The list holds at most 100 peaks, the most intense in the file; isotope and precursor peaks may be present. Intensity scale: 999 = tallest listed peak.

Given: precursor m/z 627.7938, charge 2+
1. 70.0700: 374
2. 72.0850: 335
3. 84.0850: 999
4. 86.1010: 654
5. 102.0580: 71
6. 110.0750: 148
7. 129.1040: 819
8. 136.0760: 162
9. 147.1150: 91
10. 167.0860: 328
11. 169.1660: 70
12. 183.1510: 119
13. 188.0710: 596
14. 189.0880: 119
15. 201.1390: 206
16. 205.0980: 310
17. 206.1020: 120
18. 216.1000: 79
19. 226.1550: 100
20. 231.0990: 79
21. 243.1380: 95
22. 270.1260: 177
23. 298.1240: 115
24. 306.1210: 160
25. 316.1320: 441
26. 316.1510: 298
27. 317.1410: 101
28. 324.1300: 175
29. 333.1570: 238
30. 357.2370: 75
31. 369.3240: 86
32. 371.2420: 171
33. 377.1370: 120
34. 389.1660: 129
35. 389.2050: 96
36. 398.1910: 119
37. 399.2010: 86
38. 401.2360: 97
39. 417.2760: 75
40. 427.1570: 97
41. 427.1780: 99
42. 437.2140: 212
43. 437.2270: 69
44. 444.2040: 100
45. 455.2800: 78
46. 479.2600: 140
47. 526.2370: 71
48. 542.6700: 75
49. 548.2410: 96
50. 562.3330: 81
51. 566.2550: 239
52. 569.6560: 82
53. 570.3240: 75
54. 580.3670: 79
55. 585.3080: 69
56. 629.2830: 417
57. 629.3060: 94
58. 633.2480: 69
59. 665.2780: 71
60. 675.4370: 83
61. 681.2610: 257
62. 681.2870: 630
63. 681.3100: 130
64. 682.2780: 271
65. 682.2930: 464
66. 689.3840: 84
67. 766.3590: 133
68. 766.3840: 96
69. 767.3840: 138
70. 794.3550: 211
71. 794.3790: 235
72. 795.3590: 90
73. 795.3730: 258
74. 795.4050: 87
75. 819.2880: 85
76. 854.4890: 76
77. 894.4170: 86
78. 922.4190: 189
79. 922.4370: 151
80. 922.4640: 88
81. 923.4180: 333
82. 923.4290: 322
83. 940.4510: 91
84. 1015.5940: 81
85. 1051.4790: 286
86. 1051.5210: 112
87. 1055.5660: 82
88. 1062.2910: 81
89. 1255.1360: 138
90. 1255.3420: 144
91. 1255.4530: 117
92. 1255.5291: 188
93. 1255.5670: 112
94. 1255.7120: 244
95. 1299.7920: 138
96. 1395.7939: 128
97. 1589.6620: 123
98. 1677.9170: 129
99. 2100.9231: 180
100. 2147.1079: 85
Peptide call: HGEIEDLQQW
Assignment confidence: confident, 99%
Not ruled out: none
Elemental formula: C55H79N15O19
Calculated mass: 1253.5677 Da
Mass error: +4.3 ppm
Matched intensity: 19%
Bonds covered: 7 of 9
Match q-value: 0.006
Observed mass: 1253.573 Da
Explained peaks: 205.0980 [y1], 306.1210 [b3-H2O], 316.1320 [y2-NH3], 324.1300 [b3], 333.1570 [y2], 437.2140 [b4], 548.2410 [b5-H2O], 566.2550 [b5], 681.2870 [b6], 682.2930 [b6 isotope], 794.3790 [b7], 922.4190 [b8]

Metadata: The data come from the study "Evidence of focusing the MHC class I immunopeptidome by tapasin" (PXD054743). The sample comes from Homo sapiens. The study asks whether the peptide-editing chaperone tapasin focuses the MHC class I peptide repertoire toward high-affinity ligands. MHC class I peptides were eluted from 721.220 cells engineered to express tapasin and one of three closely related allomorphs: HLA-B*44:02 (tapasin dependent), HLA-B*44:05 (tapasin independent) or HLA-B*44:05 W147A (tapasin dependent). The peptides of each line were fractionated into pools and analysed by mass spectrometry. Recorded for this sample: strain: LCL 721.220; material: B-lymphoblast cell line; genotype: HLA-B*44:02 with tapasin; extract: MHC class I immunoaffinity purified peptides, acid eluted; fraction: 8. Protease digestion: not performed. The mass spectrometer used for acquisition was TripleTOF 5600.